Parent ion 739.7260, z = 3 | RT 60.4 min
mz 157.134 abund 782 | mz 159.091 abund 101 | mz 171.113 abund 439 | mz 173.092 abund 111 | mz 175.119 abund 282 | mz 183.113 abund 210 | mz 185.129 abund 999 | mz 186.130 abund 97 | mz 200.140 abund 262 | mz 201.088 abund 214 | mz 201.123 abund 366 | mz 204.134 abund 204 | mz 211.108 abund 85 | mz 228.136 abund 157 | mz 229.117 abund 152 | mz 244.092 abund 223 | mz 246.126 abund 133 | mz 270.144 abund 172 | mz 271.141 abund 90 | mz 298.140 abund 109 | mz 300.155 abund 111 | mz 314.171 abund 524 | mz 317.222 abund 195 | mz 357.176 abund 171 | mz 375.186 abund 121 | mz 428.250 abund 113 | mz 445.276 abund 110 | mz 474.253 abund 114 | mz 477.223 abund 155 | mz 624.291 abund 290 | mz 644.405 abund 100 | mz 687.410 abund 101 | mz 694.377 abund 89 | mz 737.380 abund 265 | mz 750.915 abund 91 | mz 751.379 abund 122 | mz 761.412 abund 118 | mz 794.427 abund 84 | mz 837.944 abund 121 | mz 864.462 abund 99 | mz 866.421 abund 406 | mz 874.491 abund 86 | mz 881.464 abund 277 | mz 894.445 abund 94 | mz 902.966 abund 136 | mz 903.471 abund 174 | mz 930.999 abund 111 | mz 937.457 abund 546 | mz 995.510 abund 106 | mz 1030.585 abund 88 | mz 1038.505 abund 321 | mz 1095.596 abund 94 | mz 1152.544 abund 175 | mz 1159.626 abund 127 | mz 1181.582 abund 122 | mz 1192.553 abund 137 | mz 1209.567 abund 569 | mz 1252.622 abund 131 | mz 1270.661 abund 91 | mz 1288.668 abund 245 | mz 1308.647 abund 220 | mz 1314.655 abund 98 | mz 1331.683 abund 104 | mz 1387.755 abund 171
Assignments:
m/z 204.134: y2
m/z 317.222: y3
m/z 445.276: y4
m/z 644.405: y6
m/z 1030.585: y9
m/z 1159.626: y10
m/z 1288.668: y11
m/z 1387.755: y12
m/z 694.377: y12++
m/z 750.915: y13++
m/z 794.427: y14++
m/z 837.944: y15++
m/z 881.464: y16++
m/z 930.999: y17++
m/z 995.510: y18++
m/z 228.136: b2
m/z 357.176: b3
m/z 428.250: y4-NH3
m/z 1270.661: y11-H2O
m/z 200.140: a2
m/z 300.155: int(AEV)
m/z 375.186: int(SSSL)
Proposed peptide: [Carbamyl]-LAEVSSSLVEEEEKAKQLGK (45%)
Measured neutral mass: 2216.156 Da

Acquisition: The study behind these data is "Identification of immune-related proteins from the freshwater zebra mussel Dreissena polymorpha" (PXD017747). The sample under study is from Dreissena polymorpha. The proteins had been digested by trypsin. MS/MS acquired on Q Exactive HF.